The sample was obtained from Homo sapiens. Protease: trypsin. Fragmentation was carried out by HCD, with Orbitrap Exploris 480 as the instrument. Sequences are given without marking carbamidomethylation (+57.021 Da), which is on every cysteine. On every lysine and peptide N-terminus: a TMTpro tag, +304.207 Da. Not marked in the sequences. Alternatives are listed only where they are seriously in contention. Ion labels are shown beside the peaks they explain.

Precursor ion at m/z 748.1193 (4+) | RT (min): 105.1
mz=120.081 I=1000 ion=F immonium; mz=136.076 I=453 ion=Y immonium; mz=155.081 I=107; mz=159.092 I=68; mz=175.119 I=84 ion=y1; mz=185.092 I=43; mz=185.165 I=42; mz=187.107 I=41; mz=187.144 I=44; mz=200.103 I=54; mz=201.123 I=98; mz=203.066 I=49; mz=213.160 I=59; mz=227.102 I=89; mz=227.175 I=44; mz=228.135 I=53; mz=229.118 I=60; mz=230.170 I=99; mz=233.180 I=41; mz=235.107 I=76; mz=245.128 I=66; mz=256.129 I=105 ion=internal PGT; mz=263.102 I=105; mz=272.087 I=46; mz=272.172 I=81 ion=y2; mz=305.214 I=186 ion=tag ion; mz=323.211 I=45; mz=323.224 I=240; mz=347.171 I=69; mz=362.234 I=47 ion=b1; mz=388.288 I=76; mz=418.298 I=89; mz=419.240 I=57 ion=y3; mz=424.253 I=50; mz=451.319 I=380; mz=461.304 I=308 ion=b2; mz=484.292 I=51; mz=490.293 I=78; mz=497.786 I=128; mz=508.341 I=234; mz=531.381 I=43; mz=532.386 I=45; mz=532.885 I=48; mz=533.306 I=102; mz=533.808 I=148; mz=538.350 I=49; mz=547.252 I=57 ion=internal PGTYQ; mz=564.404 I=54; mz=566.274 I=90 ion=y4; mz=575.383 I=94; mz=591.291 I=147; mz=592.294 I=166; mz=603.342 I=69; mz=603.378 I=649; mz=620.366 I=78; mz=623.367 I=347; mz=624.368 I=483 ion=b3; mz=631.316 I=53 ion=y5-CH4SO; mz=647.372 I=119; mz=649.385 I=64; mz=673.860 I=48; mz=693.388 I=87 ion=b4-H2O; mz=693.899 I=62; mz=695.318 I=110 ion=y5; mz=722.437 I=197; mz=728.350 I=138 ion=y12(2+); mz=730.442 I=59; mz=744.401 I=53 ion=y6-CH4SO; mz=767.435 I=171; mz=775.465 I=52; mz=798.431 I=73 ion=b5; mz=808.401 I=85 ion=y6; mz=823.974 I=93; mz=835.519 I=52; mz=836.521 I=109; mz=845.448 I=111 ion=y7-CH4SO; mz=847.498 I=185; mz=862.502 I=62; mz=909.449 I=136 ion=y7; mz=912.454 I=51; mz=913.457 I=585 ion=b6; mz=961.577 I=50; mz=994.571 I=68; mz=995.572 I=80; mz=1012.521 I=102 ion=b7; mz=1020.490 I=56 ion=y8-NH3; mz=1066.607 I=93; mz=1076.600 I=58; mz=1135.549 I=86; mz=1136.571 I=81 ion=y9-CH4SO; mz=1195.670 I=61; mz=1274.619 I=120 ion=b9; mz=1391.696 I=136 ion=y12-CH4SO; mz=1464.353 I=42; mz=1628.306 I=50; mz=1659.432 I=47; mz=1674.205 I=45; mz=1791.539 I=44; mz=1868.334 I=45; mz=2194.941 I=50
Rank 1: GVYSSDVFDIFPGTYQTLEM(ox)FPR - 99%
Elemental formula: C132[13C]7H202N28[15N]2O41S; Calculated monoisotopic mass: 2988.4540 Da; Precursor mass error: -2.0 ppm; Share of listed intensity explained: 41%; Bonds covered: 15 of 22; Protein: Ceruloplasmin (CP, P00450); Taxon: Homo sapiens; Observed mass: 2988.448 Da; Residues whose order the peaks leave open: F8-D9, I10-F11, P12-Q16
Probable co-eluting peptide: QGIPFFAQVLLVDGK [z=3] - 451.319 y1, 490.293 b2, 508.341 y2, 603.378 b3, 623.367 y3, 722.437 y4, 835.519 y5, 847.498 b5, 994.571 b6